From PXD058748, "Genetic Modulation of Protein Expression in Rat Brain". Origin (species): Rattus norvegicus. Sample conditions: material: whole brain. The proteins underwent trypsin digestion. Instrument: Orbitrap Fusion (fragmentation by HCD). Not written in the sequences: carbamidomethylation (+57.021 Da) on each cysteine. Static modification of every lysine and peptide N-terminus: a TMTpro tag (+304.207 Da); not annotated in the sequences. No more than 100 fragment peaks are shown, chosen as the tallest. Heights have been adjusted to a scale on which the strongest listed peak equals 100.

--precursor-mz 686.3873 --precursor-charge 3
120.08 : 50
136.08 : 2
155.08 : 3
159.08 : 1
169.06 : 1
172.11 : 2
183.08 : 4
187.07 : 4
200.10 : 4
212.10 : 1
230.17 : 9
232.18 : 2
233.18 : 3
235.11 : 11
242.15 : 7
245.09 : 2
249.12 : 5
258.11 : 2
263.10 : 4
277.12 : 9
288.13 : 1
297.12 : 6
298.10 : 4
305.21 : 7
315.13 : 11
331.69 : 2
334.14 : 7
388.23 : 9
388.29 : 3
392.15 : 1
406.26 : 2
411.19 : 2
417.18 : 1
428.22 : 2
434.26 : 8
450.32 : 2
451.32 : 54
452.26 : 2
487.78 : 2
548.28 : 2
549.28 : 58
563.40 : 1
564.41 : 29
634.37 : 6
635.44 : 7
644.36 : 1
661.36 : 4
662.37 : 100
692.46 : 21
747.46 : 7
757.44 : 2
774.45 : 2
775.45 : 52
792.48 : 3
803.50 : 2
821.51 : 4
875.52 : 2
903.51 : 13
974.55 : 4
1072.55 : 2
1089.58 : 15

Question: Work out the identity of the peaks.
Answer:
y(1) 451.32
y(2) 564.41
y(3) 635.44
y(4) 692.46
y(5) 821.51
b(1) 434.26
b(2) 549.28
b(3) 662.37
b(4) 775.45
b(5) 903.51
b(6) 974.55
b(7) 1089.58
y(5)-H2O 803.50
b(3)-H2O 644.36
b(4)-H2O 757.44
b(7)-NH3 1072.55
a(1) 406.26
a(3) 634.37
a(4) 747.46
a(5) 875.52
internal AD-CO 159.08
internal QA-CO 172.11
internal AD 187.07
internal QA 200.10
internal DF-CO 235.11
internal LQ 242.15
internal FE-CO 249.12
internal EGA 258.11
internal DF 263.10
internal FE 277.12
internal QAD 315.13
internal ADF 334.14
internal DFE 392.15
internal LQAD 428.22
F immonium 120.08
whole tag 305.21

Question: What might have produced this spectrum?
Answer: EDLLQADFEGALK (prob. 0.99)

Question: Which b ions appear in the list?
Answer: b1, b2, b3, b4, b5, b6 and b7.

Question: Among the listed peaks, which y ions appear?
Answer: y1, y2, y3, y4 and y5.